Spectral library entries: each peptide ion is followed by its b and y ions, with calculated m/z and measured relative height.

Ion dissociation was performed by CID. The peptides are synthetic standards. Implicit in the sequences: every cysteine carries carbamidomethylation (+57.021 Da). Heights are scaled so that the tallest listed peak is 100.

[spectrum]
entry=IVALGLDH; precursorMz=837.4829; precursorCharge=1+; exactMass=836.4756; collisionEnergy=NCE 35
- 271.104 13 [y2]
- 284.197 10 [b3]
- 384.188 11 [y3]
- 397.281 8 [b4]
- 441.209 45 [y4]
- 454.302 24 [b5]
- 554.293 57 [y5]
- 567.386 21 [b6]
- 625.330 100 [y6]
- 682.413 65 [b7]
- 724.399 5 [y7]

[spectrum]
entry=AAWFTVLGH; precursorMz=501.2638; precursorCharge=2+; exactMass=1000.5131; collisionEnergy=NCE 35
- 156.077 1 [y1]
- 213.098 8 [y2]
- 326.182 12 [y3]
- 329.161 18 [b3]
- 425.251 19 [y4]
- 430.227 100 [y7 2+]
- 465.745 5 [y8 2+]
- 476.229 18 [b4]
- 526.298 40 [y5]
- 577.277 9 [b5]
- 673.367 46 [y6]
- 676.345 8 [b6]
- 789.429 9 [b7]
- 846.451 1 [b8]
- 859.446 22 [y7]

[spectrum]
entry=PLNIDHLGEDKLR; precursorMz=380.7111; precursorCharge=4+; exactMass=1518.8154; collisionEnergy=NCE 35
- 175.119 7 [y1]
- 208.653 20 [y3 2+]
- 211.144 12 [b2]
- 266.166 100 [y4 2+]
- 288.203 32 [y2]
- 323.182 37 [y8 3+]
- 325.187 6 [b3]
- 345.682 12 [b6 2+]
- 359.198 20 [y6 2+]
- 361.524 3 [y9 3+]
- 399.219 11 [y10 3+]
- 402.224 11 [b7 2+]
- 411.547 2 [b11 3+]
- 415.740 25 [y7 2+]
- 416.298 15 [y3]
- 430.735 2 [b8 2+]
- 437.233 20 [y11 3+]
- 438.271 32 [b4]
- 449.242 2 [b12 3+]
- 474.928 46 [y12 3+]
- 484.270 21 [y8 2+]
- 495.256 31 [b9 2+]
- 531.325 3 [y4]
- 541.783 17 [y9 2+]
- 552.770 11 [b10 2+]
- 553.298 20 [b5]
- 598.325 16 [y10 2+]
- 616.817 1 [b11 2+]
- 655.347 10 [y11 2+]
- 690.357 5 [b6]
- 717.389 3 [y6]
- 830.473 1 [y7]

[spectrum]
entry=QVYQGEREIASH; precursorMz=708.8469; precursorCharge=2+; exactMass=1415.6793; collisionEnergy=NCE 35
- 228.134 6 [b2]
- 243.109 44 [y2]
- 314.146 48 [y3]
- 391.198 13 [b3]
- 427.230 17 [y4]
- 495.736 5 [b8 2+]
- 513.752 7 [y9 2+]
- 519.256 4 [b4]
- 552.278 1 [b9 2+]
- 556.273 8 [y5]
- 576.278 3 [b5]
- 587.796 7 [b10 2+]
- 595.283 83 [y10 2+]
- 631.312 36 [b11 2+]
- 644.818 15 [y11 2+]
- 712.374 5 [y6]
- 841.416 8 [y7]
- 861.421 7 [b7]
- 898.438 56 [y8]
- 990.464 21 [b8]
- 1026.496 23 [y9]
- 1103.548 61 [b9]
- 1174.585 95 [b10]
- 1189.560 50 [y10]
- 1261.617 100 [b11]

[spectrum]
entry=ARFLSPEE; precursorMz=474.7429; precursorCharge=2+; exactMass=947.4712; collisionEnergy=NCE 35
- 148.060 14 [y1]
- 228.146 3 [b2]
- 277.103 2 [y2]
- 336.695 3 [b6 2+]
- 374.156 92 [y3]
- 375.214 14 [b3]
- 401.216 19 [b7 2+]
- 439.224 2 [y7 2+]
- 461.188 50 [y4]
- 488.298 57 [b4]
- 574.272 1 [y5]
- 575.330 100 [b5]
- 721.340 3 [y6]
- 801.425 55 [b7]

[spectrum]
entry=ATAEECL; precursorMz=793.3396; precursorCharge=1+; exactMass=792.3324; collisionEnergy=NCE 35
- 244.129 3 [b3]
- 292.133 18 [y2]
- 373.172 9 [b4]
- 421.175 19 [y3]
- 502.214 56 [b5]
- 550.218 7 [y4]
- 621.255 35 [y5]
- 662.245 100 [b6]